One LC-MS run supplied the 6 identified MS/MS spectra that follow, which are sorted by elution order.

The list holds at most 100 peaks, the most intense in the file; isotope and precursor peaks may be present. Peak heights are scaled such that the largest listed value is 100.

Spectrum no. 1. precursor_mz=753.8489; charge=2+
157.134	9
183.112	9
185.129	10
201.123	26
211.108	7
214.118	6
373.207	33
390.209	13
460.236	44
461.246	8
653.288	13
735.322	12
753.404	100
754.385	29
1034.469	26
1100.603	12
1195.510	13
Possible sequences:
1) LAQC(cam)DSC(cam)IVSPEK, 0.90
Error: -1.4 ppm
From protein: DUF2797 domain-containing protein (PA3084, Q9HZC4)
Location: 65-77
Peak annotations:
y3	373.207
y4	460.236
y9	1034.469
b2	185.129
y11-NH3 2+	653.288
a2	157.134

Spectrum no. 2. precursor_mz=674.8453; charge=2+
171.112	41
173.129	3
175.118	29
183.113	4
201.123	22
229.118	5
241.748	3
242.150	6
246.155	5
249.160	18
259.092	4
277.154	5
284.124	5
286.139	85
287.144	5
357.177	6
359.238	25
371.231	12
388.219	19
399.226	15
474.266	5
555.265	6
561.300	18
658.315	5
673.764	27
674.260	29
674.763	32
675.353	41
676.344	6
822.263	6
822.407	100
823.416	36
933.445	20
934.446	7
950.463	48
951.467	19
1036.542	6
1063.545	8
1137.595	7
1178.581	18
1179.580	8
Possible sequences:
1) GLDLQFNSDIAR, 0.99
Error: -1.7 ppm
From protein: Glutathione reductase (gor, P23189)
Location: 221-232
Peak annotations:
y1	175.118
y2	246.155
y3	359.238
y4	474.266
y5	561.300
y7	822.407
y8	950.463
y9	1063.545
y10	1178.581
b2	171.112
b3	286.139
b4	399.226
y6-NH3	658.315
y8-NH3	933.445
a4	371.231
int. LD-CO	201.123
int. LD	229.118
int. LQ	242.150
int. DLQ	357.177
b3 iso1	287.144
y7 iso1	823.416
y8-NH3 iso1	934.446
y8 iso1	951.467
y10 iso1	1179.580

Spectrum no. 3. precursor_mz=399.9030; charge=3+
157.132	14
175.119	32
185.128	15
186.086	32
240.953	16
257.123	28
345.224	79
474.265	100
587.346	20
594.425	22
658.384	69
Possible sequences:
1) GIGQAIALELGR, 0.90
Error: -0.5 ppm
From protein: 3-oxoacyl-[acyl-carrier-protein] reductase FabG (fabG, O54438)
Location: 16-27
Peak annotations:
y1	175.119
y3	345.224
y4	474.265
y5	587.346
y6	658.384
int. AI-CO	157.132
int. AI	185.128
int. GQ	186.086
int. GQA	257.123

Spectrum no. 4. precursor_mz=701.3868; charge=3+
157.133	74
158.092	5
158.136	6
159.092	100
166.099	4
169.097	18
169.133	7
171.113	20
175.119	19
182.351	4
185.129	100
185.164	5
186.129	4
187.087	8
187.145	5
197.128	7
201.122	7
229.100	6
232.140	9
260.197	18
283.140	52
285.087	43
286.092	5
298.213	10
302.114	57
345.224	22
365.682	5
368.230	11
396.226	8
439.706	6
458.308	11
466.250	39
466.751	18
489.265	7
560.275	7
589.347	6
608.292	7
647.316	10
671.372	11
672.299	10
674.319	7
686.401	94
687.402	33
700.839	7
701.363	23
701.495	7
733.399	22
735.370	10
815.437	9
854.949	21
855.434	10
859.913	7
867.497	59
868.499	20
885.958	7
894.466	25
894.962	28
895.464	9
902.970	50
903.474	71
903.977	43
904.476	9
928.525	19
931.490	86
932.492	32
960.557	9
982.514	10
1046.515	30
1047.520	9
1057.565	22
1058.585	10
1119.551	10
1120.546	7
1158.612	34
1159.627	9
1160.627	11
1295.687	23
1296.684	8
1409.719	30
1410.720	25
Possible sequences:
1) AIIPANINHTELEPMIIGR, 0.99
Error: +1.5 ppm
From protein: Phosphomethylpyrimidine synthase (thiC, Q9HUJ2)
Location: 204-222
Peak annotations:
y1	175.119
y2	232.140
y3	345.224
y4	458.308
y5	589.347
y6	686.401
y7	815.437
y8	928.525
y9	1057.565
y10	1158.612
y11	1295.687
y12	1409.719
y16 2+	902.970
b2	185.129
b3	298.213
y1-NH3	158.092
y16-NH3 2+	894.466
a2	157.133
int. PAN	283.140
int. IPAN	396.226
a2 iso1	158.136
y6 iso1	687.402
y16-NH3 2+ iso1	894.962
y16-NH3 2+ iso2	895.464
y16 2+ iso1	903.474
y16 2+ iso2	903.977
y16 2+ iso3	904.476
y11 iso1	1296.684
y12 iso1	1410.720
Probable second peptide in the scan: GLWDPVM(ox)VNDLK, charge 2, m/z 701.85; its peaks: b2 171.113, y2 260.197, y4 489.265, y6 735.370, y8 931.490, y9 1046.515

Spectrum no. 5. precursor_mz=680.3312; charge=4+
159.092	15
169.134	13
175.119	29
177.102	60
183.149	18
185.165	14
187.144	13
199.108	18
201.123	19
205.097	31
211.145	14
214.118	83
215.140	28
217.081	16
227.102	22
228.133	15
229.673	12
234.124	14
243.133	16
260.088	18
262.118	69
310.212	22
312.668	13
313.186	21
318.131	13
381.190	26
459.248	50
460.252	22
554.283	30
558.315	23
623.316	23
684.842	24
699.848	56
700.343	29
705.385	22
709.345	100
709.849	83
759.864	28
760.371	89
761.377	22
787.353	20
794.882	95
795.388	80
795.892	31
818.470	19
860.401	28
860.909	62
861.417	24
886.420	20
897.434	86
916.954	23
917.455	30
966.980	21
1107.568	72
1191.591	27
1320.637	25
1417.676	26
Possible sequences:
1) SGDSETPLVLMGYFNPIHHYGVER, 0.90
Error: +1.8 ppm
From protein: Tryptophan synthase alpha chain (trpA, P07344)
Location: 90-113
Peak annotations:
y1	175.119
y5	623.316
y6	760.371
y7	897.434
y9	1107.568
y9 2+	554.283
y11 2+	684.842
y13 2+	794.882
y14 2+	860.401
y15 2+	916.954
b3	260.088
b8	787.353
b9	886.420
int. PLV	310.212
int. SET	318.131
y6 iso1	761.377
y13 2+ iso1	795.388
y13 2+ iso2	795.892
y15 2+ iso1	917.455

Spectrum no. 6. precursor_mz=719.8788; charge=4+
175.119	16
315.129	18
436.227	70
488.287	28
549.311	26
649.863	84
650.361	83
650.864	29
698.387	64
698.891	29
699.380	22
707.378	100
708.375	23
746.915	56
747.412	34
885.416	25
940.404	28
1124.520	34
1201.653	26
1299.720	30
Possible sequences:
1) YADIQDAYIAIFPPPPVQGLGTIGGFR, 0.90
Error: -1.7 ppm
From protein: Efflux pump membrane transporter (mexF, Q9I0Y8)
Location: 664-690
Peak annotations:
y1	175.119
y4	436.227
y5	549.311
y7	707.378
y12	1201.653
y13 2+	649.863
y14 2+	698.387
y15 2+	746.915
b8	940.404
b10	1124.520
int. QDA	315.129
int. PPPPV	488.287
y13 2+ iso1	650.361
y13 2+ iso2	650.864
y14 2+ iso1	698.891
y15 2+ iso1	747.412

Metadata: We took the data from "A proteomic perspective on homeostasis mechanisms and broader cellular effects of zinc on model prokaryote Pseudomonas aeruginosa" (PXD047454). Sampled organism(s): Pseudomonas aeruginosa PAO1. Proteins were cut into peptides with trypsin. MS instrument: Q Exactive.